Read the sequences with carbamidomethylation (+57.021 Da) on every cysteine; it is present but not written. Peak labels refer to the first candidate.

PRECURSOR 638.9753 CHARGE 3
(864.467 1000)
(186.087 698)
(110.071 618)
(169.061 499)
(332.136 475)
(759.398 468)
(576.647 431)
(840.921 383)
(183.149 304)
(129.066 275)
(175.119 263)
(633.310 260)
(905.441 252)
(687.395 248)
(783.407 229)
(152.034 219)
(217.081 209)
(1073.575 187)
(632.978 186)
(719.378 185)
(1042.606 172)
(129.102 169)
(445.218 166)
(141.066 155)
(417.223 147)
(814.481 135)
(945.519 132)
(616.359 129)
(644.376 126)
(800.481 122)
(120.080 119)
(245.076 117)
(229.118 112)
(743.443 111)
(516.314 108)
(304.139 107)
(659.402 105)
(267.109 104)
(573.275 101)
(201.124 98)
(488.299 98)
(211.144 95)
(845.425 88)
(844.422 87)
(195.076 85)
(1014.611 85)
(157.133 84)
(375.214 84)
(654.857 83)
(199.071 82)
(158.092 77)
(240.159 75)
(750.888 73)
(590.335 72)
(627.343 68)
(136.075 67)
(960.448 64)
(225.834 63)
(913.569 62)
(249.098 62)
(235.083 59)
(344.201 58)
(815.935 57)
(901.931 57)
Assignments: b3 375.214, b4 488.299, b5 616.359, b6 687.395, b6(2+) 344.201, b7 800.481, b8 913.569, b9 1042.606, b10(2+) 590.335, b11(2+) 654.857, b12(2+) 719.378, b13(2+) 783.407, b14(2+) 840.921, b15(2+) 905.441, y2-H2O 217.081, a6 659.402, a9 1014.611, prec-H2O(3+) 632.978, prec-NH3(3+) 633.310, imm H 110.071, imm F 120.080
Call: RAFLQAILEHEEQDES (very strong, 99%)
Molecular formula: C82H127N23O30
Bond coverage: 13 of 15
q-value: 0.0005
Neutral mass: 1913.904 Da
Peptide ends: one end was not made by the enzyme

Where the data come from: The sample derives from Homo sapiens. Experimental condition: strain: Expi293F; material: purified recombinant PBAF complex bound to acetylated nucleosome; treatment: DSS cross-linking with ADP-BeF3. Proteins were proteolysed with trypsin. Recorded with HCD fragmentation (instrument: Q Exactive).